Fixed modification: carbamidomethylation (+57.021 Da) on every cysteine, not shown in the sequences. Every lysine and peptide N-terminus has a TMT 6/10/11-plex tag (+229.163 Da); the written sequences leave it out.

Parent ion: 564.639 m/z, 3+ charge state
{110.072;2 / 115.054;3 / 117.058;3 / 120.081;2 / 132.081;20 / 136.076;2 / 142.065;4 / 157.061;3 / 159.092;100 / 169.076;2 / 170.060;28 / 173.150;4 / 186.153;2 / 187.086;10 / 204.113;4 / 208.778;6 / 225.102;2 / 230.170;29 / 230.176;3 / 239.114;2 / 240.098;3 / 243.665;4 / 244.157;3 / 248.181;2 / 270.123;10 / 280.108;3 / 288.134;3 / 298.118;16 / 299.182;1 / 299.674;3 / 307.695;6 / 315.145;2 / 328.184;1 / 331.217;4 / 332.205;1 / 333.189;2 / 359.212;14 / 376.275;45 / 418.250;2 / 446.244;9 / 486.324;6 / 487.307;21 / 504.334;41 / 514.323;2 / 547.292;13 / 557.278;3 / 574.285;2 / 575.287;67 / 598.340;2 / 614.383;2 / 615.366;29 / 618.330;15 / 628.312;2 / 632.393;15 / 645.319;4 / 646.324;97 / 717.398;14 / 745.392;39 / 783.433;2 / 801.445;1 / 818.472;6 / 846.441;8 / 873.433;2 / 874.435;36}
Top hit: ESEAVEWQQK (0.99)
PTMs: only the fixed ones; Formula: C69[13C]8H120N16[15N]2O24; Theoretical neutral mass: 1690.8932 Da; Backbone bonds with an ion: 9 of 9; From protein: Moesin (MSN, P26038); Neutral mass: 1690.895 Da; Residues the ladder does not order: none
Peak labels:
376.275,y1
504.334,y2
632.393,y3
818.472,y4
359.212,b1
446.244,b2
575.287,b3
646.324,b4
745.392,b5
874.435,b6
486.324,y2-H2O
487.307,y2-NH3
244.157,y2-NH3²⁺
614.383,y3-H2O
615.366,y3-NH3
801.445,y4-NH3
557.278,b3-H2O
628.312,b4-H2O
331.217,a1
418.250,a2
547.292,a3
618.330,a4
717.398,a5
846.441,a6
315.145,int WQ
159.092,imm W
230.170,intact tag

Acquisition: Derived from Homo sapiens. Sample details: run type: fraction series; material: cells; fraction: 3. The protease used was trypsin. Fragment spectra were generated by HCD and measured on Q Exactive HF.